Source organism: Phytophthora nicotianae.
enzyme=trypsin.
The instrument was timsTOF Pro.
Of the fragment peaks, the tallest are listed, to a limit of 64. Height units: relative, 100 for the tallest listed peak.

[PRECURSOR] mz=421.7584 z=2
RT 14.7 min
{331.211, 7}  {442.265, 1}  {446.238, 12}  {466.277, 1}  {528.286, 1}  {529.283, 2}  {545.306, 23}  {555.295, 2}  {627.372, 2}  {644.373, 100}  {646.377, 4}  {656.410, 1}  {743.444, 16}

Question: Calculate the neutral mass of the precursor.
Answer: From (m/z − 1.00728) × 2 we get 841.502 Da.

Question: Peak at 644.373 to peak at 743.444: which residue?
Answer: Difference 99.071, in line with valine (V) (residue mass 99.068).

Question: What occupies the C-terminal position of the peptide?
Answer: Arginine, R.

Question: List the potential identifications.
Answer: VVVVDGVR (0.99)

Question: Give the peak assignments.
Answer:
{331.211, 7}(y3)  {442.265, 1}(unassigned)  {446.238, 12}(y4)  {466.277, 1}(unassigned)  {528.286, 1}(unassigned)  {529.283, 2}(unassigned)  {545.306, 23}(y5)  {555.295, 2}(unassigned)  {627.372, 2}(unassigned)  {644.373, 100}(y6)  {646.377, 4}(unassigned)  {656.410, 1}(unassigned)  {743.444, 16}(y7)

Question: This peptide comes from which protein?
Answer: acetyl-CoA C-acyltransferase (AM587_10008484, W2L5E2), residues 27 to 34 (shared; other genes: 1).

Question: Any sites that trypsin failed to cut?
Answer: Missed cleavages: none.

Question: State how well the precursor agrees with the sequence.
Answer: Error +0.1 ppm vs. calculated m/z 421.7584.

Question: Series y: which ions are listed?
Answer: y3, y4, y5, y6 and y7.